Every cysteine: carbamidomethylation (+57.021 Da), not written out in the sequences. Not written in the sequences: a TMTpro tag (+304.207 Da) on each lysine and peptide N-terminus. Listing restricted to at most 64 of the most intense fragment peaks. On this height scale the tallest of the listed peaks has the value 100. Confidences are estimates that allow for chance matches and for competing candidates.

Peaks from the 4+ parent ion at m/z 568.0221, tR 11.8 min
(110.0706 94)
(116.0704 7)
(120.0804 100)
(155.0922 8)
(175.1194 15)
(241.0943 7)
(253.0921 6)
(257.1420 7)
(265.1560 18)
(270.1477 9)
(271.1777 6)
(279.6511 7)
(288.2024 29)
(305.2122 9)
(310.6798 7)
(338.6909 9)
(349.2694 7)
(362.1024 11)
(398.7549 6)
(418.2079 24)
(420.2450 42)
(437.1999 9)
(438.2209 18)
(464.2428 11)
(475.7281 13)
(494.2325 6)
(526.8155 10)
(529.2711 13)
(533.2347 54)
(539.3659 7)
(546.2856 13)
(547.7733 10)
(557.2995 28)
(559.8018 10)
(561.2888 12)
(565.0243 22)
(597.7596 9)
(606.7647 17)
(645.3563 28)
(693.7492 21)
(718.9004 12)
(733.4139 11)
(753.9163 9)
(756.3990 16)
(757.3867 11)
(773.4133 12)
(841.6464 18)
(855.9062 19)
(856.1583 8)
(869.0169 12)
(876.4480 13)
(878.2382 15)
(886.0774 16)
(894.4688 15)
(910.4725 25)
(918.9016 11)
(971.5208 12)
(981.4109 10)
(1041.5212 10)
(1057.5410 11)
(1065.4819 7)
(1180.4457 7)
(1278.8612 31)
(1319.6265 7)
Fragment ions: y1 +R 175.1194; y2 +I 288.2024; y4 +EE 546.2856; y5 +V 645.3563; y6 +Q 773.4133; y7 +H 910.4725; y8 +F 1057.5410; y8^2 529.2711; y10 +DF 1319.6265; b1 +D 420.2450; b2 +H 557.2995; b4^2 +FM 418.2079; b5^2 +D 475.7281; b6^2 +D 533.2347; b7^2 +F 606.7647; y2-NH3 271.1777; b2-H2O^2 270.1477; b7-H2O^2 597.7596; int. MDD 362.1024; int. HQVE 494.2325; imm. H 110.0706; imm. F 120.0804; whole tag 305.2122
Interpretation: DHFMDDFFHQVEEIR
Est. probability: 0.99
Lower-ranked matches: none
Chemical formula: C96[13C]7H146N24[15N]2O30S; Mass error: -0.1 ppm; Bonds covered: 12 of 14; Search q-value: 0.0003; Organism: Homo sapiens; Residues whose order the peaks leave open: F3-M4

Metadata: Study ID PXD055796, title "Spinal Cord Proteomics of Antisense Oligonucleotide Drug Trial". This sample is of Homo sapiens origin. Sample details: run type: fraction series; material: spinal cord tissue; extract: high-pH reversed-phase peptide fraction; fraction: 62. Proteins were subjected to digestion with trypsin. Instrument: Orbitrap Astral; fragmentation: HCD.